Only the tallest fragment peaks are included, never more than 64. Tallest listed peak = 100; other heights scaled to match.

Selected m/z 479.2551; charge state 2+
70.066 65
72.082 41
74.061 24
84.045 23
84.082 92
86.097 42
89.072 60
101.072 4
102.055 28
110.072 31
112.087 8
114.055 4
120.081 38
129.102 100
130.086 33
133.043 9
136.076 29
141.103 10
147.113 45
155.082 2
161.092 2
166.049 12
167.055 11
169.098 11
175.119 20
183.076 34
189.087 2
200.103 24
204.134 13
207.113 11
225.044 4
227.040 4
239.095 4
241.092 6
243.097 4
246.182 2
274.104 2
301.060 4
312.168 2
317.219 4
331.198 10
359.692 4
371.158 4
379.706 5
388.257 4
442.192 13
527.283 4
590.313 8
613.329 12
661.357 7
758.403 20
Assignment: AQPASDALGK (0.99)
Modifications: none; Precursor error: +3.1 ppm; Cleavages seen: 7 of 9; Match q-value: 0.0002; Order not shown by the fragments: A1-Q2, S5-D6
Fragment assignments:
70.066 65 Imm-P
72.082 41 unknown
74.061 24 unknown
84.045 23 Imm-Q-NH3
84.082 92 Imm-K-NH3
86.097 42 Imm-L/I
89.072 60 unknown
101.072 4 Imm-Q
102.055 28 unknown
110.072 31 unknown
112.087 8 unknown
114.055 4 unknown
120.081 38 unknown
129.102 100 y1-H2O
130.086 33 y1-NH3
133.043 9 unknown
136.076 29 unknown
141.103 10 unknown
147.113 45 y1
155.082 2 unknown
161.092 2 unknown
166.049 12 unknown
167.055 11 unknown
169.098 11 unknown
175.119 20 unknown
183.076 34 b2-NH3
189.087 2 unknown
200.103 24 b2
204.134 13 y2
207.113 11 unknown
225.044 4 unknown
227.040 4 unknown
239.095 4 unknown
241.092 6 unknown
243.097 4 unknown
246.182 2 unknown
274.104 2 internal ASD
301.060 4 unknown
312.168 2 unknown
317.219 4 y3
331.198 10 unknown
359.692 4 unknown
371.158 4 internal PASD
379.706 5 y8²⁺
388.257 4 y4
442.192 13 internal PASDA
527.283 4 unknown
590.313 8 y6
613.329 12 unknown
661.357 7 y7
758.403 20 y8

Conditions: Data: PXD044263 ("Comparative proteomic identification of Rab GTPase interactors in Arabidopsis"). The specimen is from Arabidopsis thaliana. Sample details: strain: Col-0; material: roots; treatment: naphthyl acetic acid; dose: 5 µM; time: 3 days after treatment (17 days growth); medium: 0.3x Murashige and Skoog, 1% sucrose, liquid; extract: anti-GFP co-immunoprecipitation of crosslinked microsomes. The protease used was trypsin. Instrument used: Q Exactive.